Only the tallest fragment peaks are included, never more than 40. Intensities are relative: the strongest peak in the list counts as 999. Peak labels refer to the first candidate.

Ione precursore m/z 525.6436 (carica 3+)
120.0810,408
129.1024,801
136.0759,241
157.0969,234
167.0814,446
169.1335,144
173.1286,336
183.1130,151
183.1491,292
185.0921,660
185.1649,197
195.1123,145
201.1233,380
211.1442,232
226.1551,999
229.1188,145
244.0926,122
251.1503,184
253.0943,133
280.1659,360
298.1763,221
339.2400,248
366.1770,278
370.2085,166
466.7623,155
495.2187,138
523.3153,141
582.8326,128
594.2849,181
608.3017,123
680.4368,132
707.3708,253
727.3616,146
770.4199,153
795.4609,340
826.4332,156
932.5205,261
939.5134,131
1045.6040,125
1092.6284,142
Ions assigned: y3 370.2085, y6 727.3616, y7 826.4332, y8 939.5134, y10++ 582.8326, b2 211.1442, b3 298.1763, b3-H2O 280.1659, a2 183.1491
Ranking:
#1 IPSIPKIVELDHLT, almost certain
Modifications: none
Calculated monoisotopic mass: 1573.9079 Da
Precursor mass error: +0.7 ppm
Intensity explained: 18%
From protein: UTP--glucose-1-phosphate uridylyltransferase (AA0117_g7352, A0A177DF97)
Protein positions: 460-473
Precursor neutral mass: 1573.909 Da
Cleavage: one end was not made by the enzyme
Order not shown by the fragments: I1-P2, P5-K6, E9-D11, H12-T14

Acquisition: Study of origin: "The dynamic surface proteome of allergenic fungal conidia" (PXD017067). The peptides result from digestion with trypsin. Acquisition was done on Q Exactive.